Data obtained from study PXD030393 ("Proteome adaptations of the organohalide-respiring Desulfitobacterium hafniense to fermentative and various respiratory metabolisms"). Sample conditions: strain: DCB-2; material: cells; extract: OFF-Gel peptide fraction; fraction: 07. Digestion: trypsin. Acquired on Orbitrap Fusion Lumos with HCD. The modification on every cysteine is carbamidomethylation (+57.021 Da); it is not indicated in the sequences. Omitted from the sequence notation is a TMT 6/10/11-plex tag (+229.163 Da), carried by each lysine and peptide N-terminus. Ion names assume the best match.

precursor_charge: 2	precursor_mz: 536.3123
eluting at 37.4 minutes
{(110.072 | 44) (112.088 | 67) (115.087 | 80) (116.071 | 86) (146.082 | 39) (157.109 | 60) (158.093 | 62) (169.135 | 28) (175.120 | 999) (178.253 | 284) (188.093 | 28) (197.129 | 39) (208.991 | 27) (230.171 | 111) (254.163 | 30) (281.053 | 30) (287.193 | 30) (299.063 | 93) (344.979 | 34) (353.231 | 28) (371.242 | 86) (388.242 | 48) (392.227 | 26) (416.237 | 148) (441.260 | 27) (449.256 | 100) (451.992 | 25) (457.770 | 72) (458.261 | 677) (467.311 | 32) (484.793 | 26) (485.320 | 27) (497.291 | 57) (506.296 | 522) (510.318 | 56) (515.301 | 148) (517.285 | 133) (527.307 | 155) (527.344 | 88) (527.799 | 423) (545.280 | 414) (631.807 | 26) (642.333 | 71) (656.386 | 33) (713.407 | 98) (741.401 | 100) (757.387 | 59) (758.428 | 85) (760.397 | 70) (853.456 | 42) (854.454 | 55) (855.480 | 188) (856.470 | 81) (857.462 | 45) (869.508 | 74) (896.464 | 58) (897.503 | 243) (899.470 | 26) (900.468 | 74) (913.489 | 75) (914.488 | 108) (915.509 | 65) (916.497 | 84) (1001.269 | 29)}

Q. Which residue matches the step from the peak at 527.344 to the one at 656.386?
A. Taking the difference yields 129.042, in agreement with glutamate (E), residue mass 129.043.

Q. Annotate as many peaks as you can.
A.
y1: 175.120
y4: 527.344
y5: 656.386
b1: 287.193
b2: 416.237
b3: 545.280
b4: 642.333
b5: 741.401
b6: 897.503
b6++: 449.256
y1-H2O: 157.109
y1-NH3: 158.093
y4-NH3: 510.318
a2: 388.242
a3: 517.285
a5: 713.407
a6: 869.508
precursor-H2O++: 527.307
precursor-NH3++: 527.799
int(PV-CO): 169.135
int(PV): 197.129
int(PVR): 353.231
Imm-R-NH3: 112.088
intact tag: 230.171

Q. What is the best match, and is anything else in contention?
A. GEEPVRR
Confidence: 98%

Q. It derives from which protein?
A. Metal dependent phosphohydrolase (Dhaf_2464, B8FU78), residues 82 to 88.

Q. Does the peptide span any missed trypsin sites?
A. The sequence shows 1: after R6.

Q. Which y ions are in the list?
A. y1, y4 and y5.